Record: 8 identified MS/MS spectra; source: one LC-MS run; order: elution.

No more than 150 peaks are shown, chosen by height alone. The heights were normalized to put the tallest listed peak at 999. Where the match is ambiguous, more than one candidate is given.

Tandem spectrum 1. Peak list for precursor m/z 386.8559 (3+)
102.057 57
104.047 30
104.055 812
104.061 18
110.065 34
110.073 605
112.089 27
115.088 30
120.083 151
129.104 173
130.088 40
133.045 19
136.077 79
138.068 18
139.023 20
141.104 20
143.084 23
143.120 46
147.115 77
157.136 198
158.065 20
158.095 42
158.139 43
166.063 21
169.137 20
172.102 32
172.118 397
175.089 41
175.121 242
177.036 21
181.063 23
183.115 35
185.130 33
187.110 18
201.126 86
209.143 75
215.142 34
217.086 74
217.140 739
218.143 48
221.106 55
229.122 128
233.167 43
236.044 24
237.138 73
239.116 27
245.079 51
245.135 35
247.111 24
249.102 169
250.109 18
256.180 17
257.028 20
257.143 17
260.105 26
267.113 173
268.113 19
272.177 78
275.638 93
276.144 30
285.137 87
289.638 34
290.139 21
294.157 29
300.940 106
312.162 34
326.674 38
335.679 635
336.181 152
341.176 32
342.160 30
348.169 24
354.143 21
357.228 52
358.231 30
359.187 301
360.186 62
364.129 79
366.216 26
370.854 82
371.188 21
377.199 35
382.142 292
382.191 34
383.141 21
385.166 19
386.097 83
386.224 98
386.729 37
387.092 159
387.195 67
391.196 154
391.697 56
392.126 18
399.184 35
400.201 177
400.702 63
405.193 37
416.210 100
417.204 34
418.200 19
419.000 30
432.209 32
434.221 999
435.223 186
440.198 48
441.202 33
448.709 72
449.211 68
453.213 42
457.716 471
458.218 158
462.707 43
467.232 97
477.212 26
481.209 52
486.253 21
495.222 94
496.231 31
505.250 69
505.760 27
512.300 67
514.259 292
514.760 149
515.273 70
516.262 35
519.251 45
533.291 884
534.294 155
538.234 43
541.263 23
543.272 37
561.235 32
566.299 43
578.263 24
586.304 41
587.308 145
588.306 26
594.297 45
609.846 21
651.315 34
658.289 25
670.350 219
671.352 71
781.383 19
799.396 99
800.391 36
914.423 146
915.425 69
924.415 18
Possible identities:
1. MIDEHVGW(+15.99)R - 0.90
Mods: oxidation on W8
Protein's organism: Carnobacterium divergens
Peak annotations:
102.057  immonium E
104.055  immonium M
110.073  immonium H
112.089  immonium R-NH3
158.095  y1-NH3
175.121  y1
201.126  ID-CO internal
209.143  HV-CO internal
217.086  DE-CO internal
217.140  a2
218.143  a2 iso1
229.122  ID internal
237.138  HV internal
239.116  EH-CO internal
245.079  DE internal
245.135  b2
249.102  EH-H2O internal
260.105  GW(+15.99) internal
267.113  EH internal
268.113  EH internal iso1
335.679  y5^2
336.181  y5^2 iso1
359.187  y2-H2O
364.129  DEH-H2O internal
377.199  y2
382.142  DEH internal
383.141  DEH internal iso1
391.196  y6-H2O^2
391.697  y6-H2O^2 iso1
400.201  y6^2
400.702  y6^2 iso1
416.210  y3-H2O
434.221  y3
435.223  y3 iso1
448.709  y7-H2O^2
449.211  y7-H2O^2 iso1
457.716  y7^2
458.218  y7^2 iso1
481.209  DEHV internal
505.250  y8-H2O^2
514.259  y8^2
514.760  y8^2 iso1
516.262  y4-NH3
533.291  y4
534.294  y4 iso1
670.350  y5
671.352  y5 iso1
781.383  y6-H2O
799.396  y6
914.423  y7
915.425  y7 iso1

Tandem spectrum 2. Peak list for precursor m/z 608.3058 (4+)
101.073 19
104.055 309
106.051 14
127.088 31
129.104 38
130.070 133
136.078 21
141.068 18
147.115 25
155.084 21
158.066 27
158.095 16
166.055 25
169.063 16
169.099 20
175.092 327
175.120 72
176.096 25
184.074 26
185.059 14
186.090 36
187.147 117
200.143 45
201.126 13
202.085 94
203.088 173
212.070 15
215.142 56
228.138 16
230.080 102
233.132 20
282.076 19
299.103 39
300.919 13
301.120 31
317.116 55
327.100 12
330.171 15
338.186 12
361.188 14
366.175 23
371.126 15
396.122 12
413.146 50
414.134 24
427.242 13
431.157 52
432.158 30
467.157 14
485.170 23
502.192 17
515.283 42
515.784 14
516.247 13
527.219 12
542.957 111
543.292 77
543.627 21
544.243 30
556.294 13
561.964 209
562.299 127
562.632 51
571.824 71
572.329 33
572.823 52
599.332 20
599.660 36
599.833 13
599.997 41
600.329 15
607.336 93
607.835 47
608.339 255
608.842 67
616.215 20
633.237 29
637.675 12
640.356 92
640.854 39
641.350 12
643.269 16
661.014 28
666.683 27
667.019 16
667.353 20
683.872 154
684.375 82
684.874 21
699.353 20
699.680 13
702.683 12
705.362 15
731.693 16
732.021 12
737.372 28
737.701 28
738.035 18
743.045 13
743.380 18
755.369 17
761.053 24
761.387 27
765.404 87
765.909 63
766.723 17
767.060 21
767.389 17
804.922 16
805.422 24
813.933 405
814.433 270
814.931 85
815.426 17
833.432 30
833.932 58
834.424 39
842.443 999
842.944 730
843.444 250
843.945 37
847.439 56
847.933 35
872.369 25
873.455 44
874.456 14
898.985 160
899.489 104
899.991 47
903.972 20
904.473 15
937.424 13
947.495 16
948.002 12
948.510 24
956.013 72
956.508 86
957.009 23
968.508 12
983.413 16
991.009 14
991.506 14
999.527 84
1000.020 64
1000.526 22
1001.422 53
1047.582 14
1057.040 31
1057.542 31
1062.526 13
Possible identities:
1. MANDSNIGPYSHLRPNSTIGER selected as M+1 - 0.99
Mods: none
Protein's organism: Carnobacterium divergens
Peak annotations:
104.055  immonium M
127.088  GP-CO internal
136.078  immonium Y
155.084  GP internal
158.095  y1-NH3
175.092  a2
175.120  y1
176.096  a2 iso1
184.074  SN-H2O internal
186.090  AN internal
187.147  TI-CO internal
200.143  NI-CO internal
202.085  SN internal
203.088  b2
215.142  TI internal
228.138  NI internal
230.080  ND internal
299.103  NDS-H2O internal
301.120  AND internal
317.116  NDS internal
338.186  SHL internal
361.188  y3
427.242  y11^3
431.157  NDSN internal
432.158  NDSN internal iso1
515.283  y9^2
515.784  y9^2 iso1
542.957  y14^3
543.292  y14^3 iso1
543.627  y14^3 iso2
561.964  y15^3
562.299  y15^3 iso1
562.632  y15^3 iso2
571.824  y10^2
572.329  y10^2 iso1
599.660  y16^3
599.997  y16^3 iso1
600.329  y16^3 iso2
616.215  b6-NH3
633.237  b6
637.675  y17^3
640.356  y11^2
640.854  y11^2 iso1
666.683  y18^3
667.019  y18^3 iso1
667.353  y18^3 iso2
683.872  y12^2
684.375  y12^2 iso1
684.874  y12^2 iso2
743.045  y20^3
743.380  y20^3 iso1
765.404  y13^2
765.909  y13^2 iso1
766.723  y21^3
767.060  y21^3 iso1
767.389  y21^3 iso2
804.922  y14-H2O^2
805.422  y14-NH3^2
813.933  y14^2
814.433  y14^2 iso1
814.931  y14^2 iso2
815.426  y14^2 iso3
833.432  y15-H2O^2
833.932  y15-NH3^2
842.443  y15^2
842.944  y15^2 iso1
843.444  y15^2 iso2
843.945  y15^2 iso3
873.455  y8
874.456  y8 iso1
898.985  y16^2
899.489  y16^2 iso1
899.991  y16^2 iso2
947.495  y17-NH3^2
948.002  y17-NH3^2 iso1
948.510  y17-NH3^2 iso2
956.013  y17^2
956.508  y17^2 iso1
957.009  y17^2 iso2
991.009  y18-NH3^2
991.506  y18-NH3^2 iso1
999.527  y18^2
1000.020  y18^2 iso1
1000.526  y18^2 iso2
1057.040  y19^2
1057.542  y19^2 iso1

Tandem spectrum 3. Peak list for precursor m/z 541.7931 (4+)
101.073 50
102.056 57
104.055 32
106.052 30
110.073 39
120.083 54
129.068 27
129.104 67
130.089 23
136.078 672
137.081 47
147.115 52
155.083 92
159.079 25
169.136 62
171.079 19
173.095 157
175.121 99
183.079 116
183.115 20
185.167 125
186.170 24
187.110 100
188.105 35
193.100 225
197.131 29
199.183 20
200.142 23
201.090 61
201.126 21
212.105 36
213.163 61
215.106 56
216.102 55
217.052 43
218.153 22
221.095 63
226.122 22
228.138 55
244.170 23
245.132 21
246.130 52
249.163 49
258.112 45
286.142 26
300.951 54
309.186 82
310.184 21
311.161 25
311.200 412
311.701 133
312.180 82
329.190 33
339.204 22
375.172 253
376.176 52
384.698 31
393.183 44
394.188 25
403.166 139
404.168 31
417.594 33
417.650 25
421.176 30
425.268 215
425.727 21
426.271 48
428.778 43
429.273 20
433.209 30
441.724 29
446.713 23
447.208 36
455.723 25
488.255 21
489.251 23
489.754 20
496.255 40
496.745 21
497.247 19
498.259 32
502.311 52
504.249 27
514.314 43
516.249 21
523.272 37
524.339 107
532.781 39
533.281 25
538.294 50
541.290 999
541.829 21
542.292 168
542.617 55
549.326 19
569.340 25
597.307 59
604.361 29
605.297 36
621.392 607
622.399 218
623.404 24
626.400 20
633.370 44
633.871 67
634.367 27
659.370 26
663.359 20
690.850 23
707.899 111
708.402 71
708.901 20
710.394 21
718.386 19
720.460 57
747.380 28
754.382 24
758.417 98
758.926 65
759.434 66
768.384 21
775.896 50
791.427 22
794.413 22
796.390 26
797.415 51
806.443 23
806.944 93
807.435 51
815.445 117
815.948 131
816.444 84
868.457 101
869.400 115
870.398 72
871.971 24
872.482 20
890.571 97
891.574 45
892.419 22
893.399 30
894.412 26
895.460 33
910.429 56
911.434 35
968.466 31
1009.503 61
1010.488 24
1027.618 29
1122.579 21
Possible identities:
1. EAGYINTMQQHGLVPVIHR selected as M+1 - 0.99
Mods: none
Peak annotations:
101.073  immonium Q
102.056  a1
104.055  immonium M
110.073  immonium H
129.068  AG internal
136.078  immonium Y
137.081  immonium Y iso1
169.136  VP-CO internal
173.095  a2
175.121  y1
183.079  b2-H2O
185.167  LV-CO internal
186.170  LV-CO internal iso1
188.105  NT-CO internal
193.100  GY-CO internal
197.131  VP internal
200.142  IN-CO internal
201.090  b2
213.163  LV internal
216.102  NT internal
221.095  GY internal
228.138  IN internal
258.112  b3
311.200  y5^2
311.701  y5^2 iso1
312.180  y2
393.183  a4
394.188  QQH internal
403.166  b4-H2O
404.168  b4-H2O iso1
421.176  b4
425.268  y3
426.271  y3 iso1
514.314  y9^2
516.249  b5-H2O
524.339  y4
604.361  y5-NH3
621.392  y5
622.399  y5 iso1
623.404  y5 iso2
633.871  y11-NH3^2
634.367  y11-NH3^2 iso1
707.899  y12^2
708.402  y12^2 iso1
708.901  y12^2 iso2
720.460  y6
758.417  y13^2
758.926  y13^2 iso1
759.434  y13^2 iso2
806.443  y14-H2O^2
806.944  y14-NH3^2
815.445  y14^2
815.948  y14^2 iso1
816.444  y14^2 iso2
890.571  y8
891.574  y8 iso1
1027.618  y9

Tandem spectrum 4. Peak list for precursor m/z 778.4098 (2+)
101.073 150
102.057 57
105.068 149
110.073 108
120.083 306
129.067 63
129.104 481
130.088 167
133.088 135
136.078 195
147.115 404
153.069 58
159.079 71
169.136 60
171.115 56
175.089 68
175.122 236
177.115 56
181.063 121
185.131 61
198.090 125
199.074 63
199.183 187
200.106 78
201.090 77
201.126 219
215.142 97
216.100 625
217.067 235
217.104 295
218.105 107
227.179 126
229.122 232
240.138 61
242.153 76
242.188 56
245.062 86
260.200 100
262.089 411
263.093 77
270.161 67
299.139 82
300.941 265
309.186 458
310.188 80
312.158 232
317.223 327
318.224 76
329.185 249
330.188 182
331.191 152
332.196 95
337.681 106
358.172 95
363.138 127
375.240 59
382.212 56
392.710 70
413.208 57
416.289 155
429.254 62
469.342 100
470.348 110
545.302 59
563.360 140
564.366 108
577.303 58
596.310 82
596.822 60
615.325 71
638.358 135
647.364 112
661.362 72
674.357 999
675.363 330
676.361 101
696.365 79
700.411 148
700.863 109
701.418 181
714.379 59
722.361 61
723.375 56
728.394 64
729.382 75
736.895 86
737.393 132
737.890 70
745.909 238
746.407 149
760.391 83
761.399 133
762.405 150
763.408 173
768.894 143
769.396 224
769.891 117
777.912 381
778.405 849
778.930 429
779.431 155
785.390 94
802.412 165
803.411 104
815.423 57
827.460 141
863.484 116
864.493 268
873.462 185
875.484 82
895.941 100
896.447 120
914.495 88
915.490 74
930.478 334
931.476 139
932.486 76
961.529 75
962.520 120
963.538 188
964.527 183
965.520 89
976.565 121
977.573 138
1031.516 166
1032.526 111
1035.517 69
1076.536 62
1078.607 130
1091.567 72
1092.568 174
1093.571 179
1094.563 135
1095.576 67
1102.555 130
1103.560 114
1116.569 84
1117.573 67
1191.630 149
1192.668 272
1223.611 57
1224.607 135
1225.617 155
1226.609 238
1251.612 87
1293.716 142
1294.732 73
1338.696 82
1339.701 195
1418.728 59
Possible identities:
1. M(+15.99)NTNTLYHFVGIK selected as M+2 - 0.98
Mods: oxidation on M1
Protein's organism: Carnobacterium divergens
Peak annotations:
110.073  immonium H
120.083  immonium F
129.104  y1-H2O
130.088  y1-NH3
136.078  immonium Y
147.115  y1
198.090  b2-CH4SO
242.188  y2-H2O
245.062  b2-NH3
260.200  y2
262.089  b2
263.093  b2 iso1
299.139  b3-CH4SO
317.223  y3
318.224  y3 iso1
363.138  b3
416.289  y4
563.360  y5
564.366  y5 iso1
638.358  y11-NH3^2
700.411  y6
701.418  y6 iso1
768.894  precursor-NH3^2
769.396  precursor-NH3^2 iso1
769.891  precursor-NH3^2 iso2
863.484  y7
864.493  y7 iso1
976.565  y8
977.573  y8 iso1
1191.630  y10

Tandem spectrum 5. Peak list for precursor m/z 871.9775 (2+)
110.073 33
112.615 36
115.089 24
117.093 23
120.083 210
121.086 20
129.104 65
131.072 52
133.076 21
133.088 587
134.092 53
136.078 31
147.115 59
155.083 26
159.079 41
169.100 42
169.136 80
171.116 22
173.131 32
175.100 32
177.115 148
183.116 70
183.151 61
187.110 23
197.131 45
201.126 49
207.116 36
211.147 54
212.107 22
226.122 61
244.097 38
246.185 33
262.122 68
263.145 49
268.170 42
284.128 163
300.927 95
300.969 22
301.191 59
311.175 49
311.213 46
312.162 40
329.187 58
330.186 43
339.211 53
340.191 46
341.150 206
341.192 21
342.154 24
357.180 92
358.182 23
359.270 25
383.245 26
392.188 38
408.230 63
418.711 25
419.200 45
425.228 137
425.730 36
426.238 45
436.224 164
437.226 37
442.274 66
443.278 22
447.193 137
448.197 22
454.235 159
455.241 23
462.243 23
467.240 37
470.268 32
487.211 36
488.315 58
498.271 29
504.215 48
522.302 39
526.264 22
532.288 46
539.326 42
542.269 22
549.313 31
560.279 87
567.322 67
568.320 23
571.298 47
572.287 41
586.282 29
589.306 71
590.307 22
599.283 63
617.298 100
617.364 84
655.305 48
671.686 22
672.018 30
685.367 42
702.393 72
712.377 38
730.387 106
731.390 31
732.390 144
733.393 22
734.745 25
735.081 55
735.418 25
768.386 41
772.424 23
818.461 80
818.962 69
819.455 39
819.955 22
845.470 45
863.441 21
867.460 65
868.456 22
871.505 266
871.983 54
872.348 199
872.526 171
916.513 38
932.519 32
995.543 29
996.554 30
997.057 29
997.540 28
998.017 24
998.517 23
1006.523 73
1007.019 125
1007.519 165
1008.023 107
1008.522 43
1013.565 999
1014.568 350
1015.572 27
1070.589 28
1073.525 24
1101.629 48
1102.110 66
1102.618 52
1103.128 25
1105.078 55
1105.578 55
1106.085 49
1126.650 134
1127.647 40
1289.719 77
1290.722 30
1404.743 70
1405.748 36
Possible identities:
1. IGPADYIPALN(+0.98)EELVK - 0.99
Mods: deamidation on N11
Peak annotations:
129.104  y1-H2O
136.078  immonium Y
147.115  y1
171.116  b2
226.122  GPA internal
246.185  y2
268.170  b3
284.128  PAD internal
311.213  a4
339.211  b4
341.150  GPAD internal
342.154  GPAD internal iso1
359.270  y3
392.188  DYI internal
426.238  a5
436.224  b5-H2O
437.226  b5-H2O iso1
447.193  PADY internal
448.197  PADY internal iso1
454.235  b5
455.241  b5 iso1
487.211  LN(+0.98)EE internal
488.315  y4
560.279  PADYI internal
589.306  a6
590.307  a6 iso1
617.298  b6
617.364  y5
655.305  PALN(+0.98)EE internal
702.393  a7
712.377  b7-H2O
730.387  b7
731.390  b7 iso1
732.390  y6
733.393  y6 iso1
845.470  y7
916.513  y8
995.543  y9-H2O
996.554  y9-H2O iso1
1013.565  y9
1014.568  y9 iso1
1015.572  y9 iso2
1126.650  y10
1127.647  y10 iso1
1289.719  y11
1290.722  y11 iso1
1404.743  y12
1405.748  y12 iso1

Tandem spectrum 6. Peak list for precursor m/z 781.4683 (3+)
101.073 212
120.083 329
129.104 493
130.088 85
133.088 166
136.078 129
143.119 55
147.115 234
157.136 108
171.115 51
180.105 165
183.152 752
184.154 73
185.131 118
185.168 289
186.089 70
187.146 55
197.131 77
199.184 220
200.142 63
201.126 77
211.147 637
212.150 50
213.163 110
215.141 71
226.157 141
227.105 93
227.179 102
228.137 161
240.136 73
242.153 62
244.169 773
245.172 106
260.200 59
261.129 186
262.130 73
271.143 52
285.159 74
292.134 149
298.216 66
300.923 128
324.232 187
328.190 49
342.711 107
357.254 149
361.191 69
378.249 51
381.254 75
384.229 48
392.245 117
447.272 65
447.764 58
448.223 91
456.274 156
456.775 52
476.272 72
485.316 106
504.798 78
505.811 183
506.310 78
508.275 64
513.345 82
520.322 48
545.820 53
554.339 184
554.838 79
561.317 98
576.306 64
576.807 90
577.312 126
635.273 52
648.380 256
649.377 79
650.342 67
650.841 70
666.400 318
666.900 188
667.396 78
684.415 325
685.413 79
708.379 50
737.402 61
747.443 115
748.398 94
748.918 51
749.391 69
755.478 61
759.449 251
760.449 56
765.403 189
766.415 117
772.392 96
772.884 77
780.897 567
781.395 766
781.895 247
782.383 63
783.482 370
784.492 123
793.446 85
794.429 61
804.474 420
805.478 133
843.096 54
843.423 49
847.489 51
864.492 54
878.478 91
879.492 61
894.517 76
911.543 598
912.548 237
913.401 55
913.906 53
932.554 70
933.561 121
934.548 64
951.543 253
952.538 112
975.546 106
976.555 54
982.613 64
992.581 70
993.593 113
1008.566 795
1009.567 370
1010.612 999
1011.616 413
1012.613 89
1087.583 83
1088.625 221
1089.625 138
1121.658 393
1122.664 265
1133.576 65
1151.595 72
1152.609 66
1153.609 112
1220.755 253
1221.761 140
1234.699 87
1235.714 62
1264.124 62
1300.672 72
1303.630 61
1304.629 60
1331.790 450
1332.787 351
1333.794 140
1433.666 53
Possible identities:
1. KVTLANGVQVPIIGFGVYQIPK selected as M+1 - 0.99
Mods: none
Protein's organism: Carnobacterium divergens
Peak annotations:
101.073  immonium Q
120.083  immonium F
129.104  y1-H2O
130.088  y1-NH3
136.078  immonium Y
143.119  IG-CO internal
147.115  y1
157.136  LA-CO internal
171.115  IG internal
185.131  LA internal
186.089  AN internal
187.146  TL-CO internal
197.131  VP internal
199.184  II-CO internal
200.142  VQ-CO internal
201.126  VT internal
211.147  b2-NH3
212.150  b2-NH3 iso1
215.141  TL internal
226.157  y2-H2O
227.179  II internal
228.137  VQ internal
242.153  QI internal
244.169  y2
245.172  y2 iso1
271.143  NGV internal
285.159  GVQ internal
292.134  YQ internal
324.232  PII internal
342.711  b7^2
357.254  y3
361.191  GFGV internal
381.254  PIIG internal
384.229  GVQV internal
392.245  b8^2
447.272  b9-H2O^2
447.764  b9-NH3^2
448.223  GVYQ internal
456.274  b9^2
456.775  b9^2 iso1
476.272  y8^2
485.316  y4
505.811  b10^2
506.310  b10^2 iso1
513.345  b5
545.820  b11-NH3^2
554.339  b11^2
554.838  b11^2 iso1
648.380  y5
666.400  y12^2
666.900  y12^2 iso1
667.396  y12^2 iso2
684.415  b7
685.413  b7 iso1
747.443  y6
783.482  b8
784.492  b8 iso1
804.474  y7
805.478  y7 iso1
894.517  b9-NH3
911.543  b9
912.548  b9 iso1
951.543  y8
952.538  y8 iso1
982.613  a10
993.593  b10-NH3
1008.566  y9
1009.567  y9 iso1
1010.612  b10
1011.616  b10 iso1
1012.613  b10 iso2
1121.658  y10
1122.664  y10 iso1
1220.755  b12
1221.761  b12 iso1
1331.790  y12
1332.787  y12 iso1
1333.794  y12 iso2

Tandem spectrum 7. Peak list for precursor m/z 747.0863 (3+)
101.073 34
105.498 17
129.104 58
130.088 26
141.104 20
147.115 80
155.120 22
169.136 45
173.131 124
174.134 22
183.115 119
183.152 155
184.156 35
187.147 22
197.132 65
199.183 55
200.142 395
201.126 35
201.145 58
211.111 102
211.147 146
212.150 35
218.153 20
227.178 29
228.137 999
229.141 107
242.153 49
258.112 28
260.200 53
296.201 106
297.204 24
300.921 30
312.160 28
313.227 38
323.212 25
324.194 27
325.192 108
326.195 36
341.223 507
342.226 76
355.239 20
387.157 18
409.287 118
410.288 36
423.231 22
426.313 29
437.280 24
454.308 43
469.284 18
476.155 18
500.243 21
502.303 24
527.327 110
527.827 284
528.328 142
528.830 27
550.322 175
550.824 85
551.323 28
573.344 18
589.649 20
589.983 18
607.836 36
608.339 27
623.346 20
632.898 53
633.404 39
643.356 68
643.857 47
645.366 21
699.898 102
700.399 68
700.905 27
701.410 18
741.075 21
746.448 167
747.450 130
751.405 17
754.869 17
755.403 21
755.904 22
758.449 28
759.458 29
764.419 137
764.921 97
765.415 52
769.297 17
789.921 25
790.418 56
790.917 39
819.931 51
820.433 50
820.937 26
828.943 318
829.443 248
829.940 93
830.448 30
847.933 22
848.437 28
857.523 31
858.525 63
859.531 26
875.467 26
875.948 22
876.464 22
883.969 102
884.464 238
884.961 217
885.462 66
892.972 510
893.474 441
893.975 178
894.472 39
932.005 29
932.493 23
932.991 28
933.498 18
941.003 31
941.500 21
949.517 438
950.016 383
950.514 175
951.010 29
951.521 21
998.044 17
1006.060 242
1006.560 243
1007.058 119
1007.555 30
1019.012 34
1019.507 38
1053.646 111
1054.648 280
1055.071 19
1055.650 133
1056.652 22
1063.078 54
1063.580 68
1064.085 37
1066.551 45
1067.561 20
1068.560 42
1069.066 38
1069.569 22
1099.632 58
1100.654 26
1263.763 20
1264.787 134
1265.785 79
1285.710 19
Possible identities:
1. LNLLQEELADLREQANQLK selected as M+1 - 0.99
Mods: none
Protein's organism: Carnobacterium divergens
Peak annotations:
101.073  immonium Q
129.104  y1-H2O
130.088  y1-NH3
147.115  y1
199.183  LL-CO internal
200.142  a2
201.145  a2 iso1
211.111  b2-NH3
227.178  LL internal
228.137  b2
229.141  b2 iso1
242.153  LQ internal
258.112  QE internal
260.200  y2
313.227  a3
323.212  b3-H2O
324.194  b3-NH3
341.223  b3
342.226  b3 iso1
355.239  LLQ internal
387.157  QEE internal
426.313  a4
437.280  b4-NH3
454.308  b4
469.284  NLLQ internal
500.243  LQEE internal
502.303  y4
550.322  y9^2
550.824  y9^2 iso1
551.323  y9^2 iso2
573.344  y5
607.836  y10^2
608.339  y10^2 iso1
643.356  y11^2
643.857  y11^2 iso1
699.898  y12^2
700.399  y12^2 iso1
700.905  y12^2 iso2
701.410  y12^2 iso3
741.075  precursor-NH3^3
755.904  y13-NH3^2
764.419  y13^2
764.921  y13^2 iso1
819.931  y14-H2O^2
820.433  y14-H2O^2 iso1
820.937  y14-H2O^2 iso2
828.943  y14^2
829.443  y14^2 iso1
829.940  y14^2 iso2
830.448  y14^2 iso3
883.969  y15-H2O^2
884.464  y15-NH3^2
884.961  y15-NH3^2 iso1
885.462  y15-NH3^2 iso2
892.972  y15^2
893.474  y15^2 iso1
893.975  y15^2 iso2
894.472  y15^2 iso3
941.003  y16-NH3^2
941.500  y16-NH3^2 iso1
949.517  y16^2
950.016  y16^2 iso1
950.514  y16^2 iso2
951.010  y16^2 iso3
1006.060  y17^2
1006.560  y17^2 iso1
1007.058  y17^2 iso2
1007.555  y17^2 iso3
1063.078  y18^2
1063.580  y18^2 iso1
1064.085  y18^2 iso2
1099.632  y9
1285.710  y11

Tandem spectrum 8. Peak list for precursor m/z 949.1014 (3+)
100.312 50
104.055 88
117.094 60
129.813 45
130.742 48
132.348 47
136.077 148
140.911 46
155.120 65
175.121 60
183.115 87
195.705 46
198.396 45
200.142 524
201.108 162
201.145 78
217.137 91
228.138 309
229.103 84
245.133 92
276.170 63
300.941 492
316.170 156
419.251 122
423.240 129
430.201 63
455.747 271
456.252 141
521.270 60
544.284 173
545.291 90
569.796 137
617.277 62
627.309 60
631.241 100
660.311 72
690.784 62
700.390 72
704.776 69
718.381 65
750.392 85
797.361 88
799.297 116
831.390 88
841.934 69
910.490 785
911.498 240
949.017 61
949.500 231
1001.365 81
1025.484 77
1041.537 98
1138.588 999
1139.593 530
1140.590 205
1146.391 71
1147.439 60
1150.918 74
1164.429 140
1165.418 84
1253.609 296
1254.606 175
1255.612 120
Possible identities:
1. NLSDMVDSDYPFAIDPMPNLYFTR with an aluminium ion in place of three protons (+23.958 Da) (unlocalised) - 0.90
Protein's organism: Carnobacterium divergens
Peak annotations:
104.055  immonium M
136.077  immonium Y
175.121  y1
200.142  a2
201.108  PM-CO internal
201.145  a2 iso1
217.137  PF-CO internal
228.138  b2
229.103  PM internal
245.133  PF internal
276.170  y2
316.170  PFA internal
423.240  y3
430.201  b4
455.747  y7^2
456.252  y7^2 iso1
521.270  y8^2
544.284  PFAID internal
545.291  PFAID internal iso1
569.796  y9^2
627.309  y10^2
660.311  b6
799.297  b7
910.490  y7
911.498  y7 iso1
1001.365  b9
1041.537  y8
1138.588  y9
1139.593  y9 iso1
1140.590  y9 iso2
1164.429  b10
1253.609  y10
1254.606  y10 iso1
1255.612  y10 iso2

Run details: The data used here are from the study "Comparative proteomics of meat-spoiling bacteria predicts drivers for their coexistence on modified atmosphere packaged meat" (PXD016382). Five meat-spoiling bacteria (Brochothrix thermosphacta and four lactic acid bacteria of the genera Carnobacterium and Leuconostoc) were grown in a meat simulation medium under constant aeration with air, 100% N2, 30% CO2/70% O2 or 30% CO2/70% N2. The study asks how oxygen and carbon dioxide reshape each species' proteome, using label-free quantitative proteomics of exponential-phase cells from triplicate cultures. The sample: material: bacterial cells; medium: meat simulation medium; time: exponential growth phase. The enzyme used for digestion was trypsin. Mass spectrometer: Q Exactive HF-X. Fragmentation method: HCD.